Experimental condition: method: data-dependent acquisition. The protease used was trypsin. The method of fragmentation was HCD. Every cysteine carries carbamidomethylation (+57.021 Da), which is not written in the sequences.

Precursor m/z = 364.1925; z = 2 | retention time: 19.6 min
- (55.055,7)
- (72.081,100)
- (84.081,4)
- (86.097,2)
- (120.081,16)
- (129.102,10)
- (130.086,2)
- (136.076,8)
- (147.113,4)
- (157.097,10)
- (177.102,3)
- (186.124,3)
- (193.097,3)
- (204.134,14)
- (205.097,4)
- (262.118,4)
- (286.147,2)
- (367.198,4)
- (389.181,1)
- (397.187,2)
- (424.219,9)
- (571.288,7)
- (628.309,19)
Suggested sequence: VGFGYGK [99%]
Molecular formula: C35H50N8O9
Monoisotopic mass: 726.3701 Da
Precursor error: +0.5 ppm
Intensity explained: 94%
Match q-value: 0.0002
Residues whose order the peaks leave open: none
Identified fragments:
- (55.055,7) "?"
- (72.081,100) "V immonium"
- (84.081,4) "K-17 immonium"
- (86.097,2) "?"
- (120.081,16) "F immonium"
- (129.102,10) "a2"
- (130.086,2) "y1-17"
- (136.076,8) "Y immonium"
- (147.113,4) "y1"
- (157.097,10) "b2"
- (177.102,3) "int(GF-28)"
- (186.124,3) "y2-18"
- (193.097,3) "?"
- (204.134,14) "y2"
- (205.097,4) "int(GF)"
- (262.118,4) "int(GFG)"
- (286.147,2) "y5^2+"
- (367.198,4) "y3"
- (389.181,1) "?"
- (397.187,2) "?"
- (424.219,9) "y4"
- (571.288,7) "y5"
- (628.309,19) "y6"